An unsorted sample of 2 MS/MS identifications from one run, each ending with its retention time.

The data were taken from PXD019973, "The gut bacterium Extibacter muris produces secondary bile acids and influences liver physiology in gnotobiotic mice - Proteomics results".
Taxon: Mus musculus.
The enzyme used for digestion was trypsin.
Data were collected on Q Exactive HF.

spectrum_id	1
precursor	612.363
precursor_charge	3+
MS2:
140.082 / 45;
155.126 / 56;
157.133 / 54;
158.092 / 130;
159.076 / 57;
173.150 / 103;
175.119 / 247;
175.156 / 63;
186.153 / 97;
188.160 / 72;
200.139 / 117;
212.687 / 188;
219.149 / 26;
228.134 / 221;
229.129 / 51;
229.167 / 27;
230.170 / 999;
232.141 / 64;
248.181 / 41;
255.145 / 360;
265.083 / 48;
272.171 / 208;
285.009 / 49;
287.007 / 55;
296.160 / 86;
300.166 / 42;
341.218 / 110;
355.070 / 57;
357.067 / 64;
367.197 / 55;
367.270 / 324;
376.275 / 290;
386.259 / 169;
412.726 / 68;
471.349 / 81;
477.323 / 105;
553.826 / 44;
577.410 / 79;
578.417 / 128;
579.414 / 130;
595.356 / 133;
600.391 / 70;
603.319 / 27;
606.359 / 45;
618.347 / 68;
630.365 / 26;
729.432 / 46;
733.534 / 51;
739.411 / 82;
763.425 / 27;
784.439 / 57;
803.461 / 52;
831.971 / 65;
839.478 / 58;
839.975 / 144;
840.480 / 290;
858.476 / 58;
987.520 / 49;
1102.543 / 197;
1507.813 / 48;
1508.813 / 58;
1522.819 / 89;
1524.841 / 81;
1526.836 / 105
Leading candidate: LK(+229.16)EEEEDK(+229.16)K(+229.16)
Reliability: 99%
Identified fragments: 230.170: whole tag, 367.270: y2^2+, 376.275: y1, 471.349: b2, 553.826: y5^2+, 600.391: b3, 606.359: precursor-H2O^3+, 618.347: y6^2+, 729.432: b4, 733.534: y2, 858.476: b5, 987.520: b6, 1102.543: b7
Elution time: 30.9 minutes

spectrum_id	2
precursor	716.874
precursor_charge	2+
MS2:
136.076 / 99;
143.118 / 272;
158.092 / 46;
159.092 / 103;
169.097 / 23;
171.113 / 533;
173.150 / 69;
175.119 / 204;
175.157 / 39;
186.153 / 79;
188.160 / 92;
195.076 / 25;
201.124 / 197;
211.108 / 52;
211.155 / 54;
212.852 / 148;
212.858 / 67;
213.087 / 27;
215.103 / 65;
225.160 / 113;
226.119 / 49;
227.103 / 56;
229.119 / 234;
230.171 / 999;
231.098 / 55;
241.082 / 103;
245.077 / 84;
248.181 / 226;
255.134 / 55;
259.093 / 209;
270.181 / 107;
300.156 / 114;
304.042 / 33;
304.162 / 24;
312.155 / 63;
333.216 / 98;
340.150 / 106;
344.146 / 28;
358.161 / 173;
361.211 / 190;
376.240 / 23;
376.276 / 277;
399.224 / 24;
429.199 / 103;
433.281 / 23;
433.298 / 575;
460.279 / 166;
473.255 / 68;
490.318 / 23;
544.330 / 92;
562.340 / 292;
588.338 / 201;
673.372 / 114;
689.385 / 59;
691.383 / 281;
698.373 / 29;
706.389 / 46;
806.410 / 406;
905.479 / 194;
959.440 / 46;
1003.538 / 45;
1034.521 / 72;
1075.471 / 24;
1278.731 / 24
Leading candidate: VAVEEVDEEGK(+229.16)
Reliability: 99%
Identified fragments: 143.118: a2, 171.113: b2, 230.171: whole tag, 270.181: b3, 300.156: internal-AVE, 340.150: internal-VEE-H2O, 344.146: internal-EVD, 358.161: internal-VEE, 376.276: y1, 399.224: b4, 429.199: internal-AVEE, 433.298: y2, 544.330: y3-H2O, 562.340: y3, 673.372: y4-H2O, 691.383: y4, 806.410: y5, 905.479: y6, 1034.521: y7
Elution time: 44.5 minutes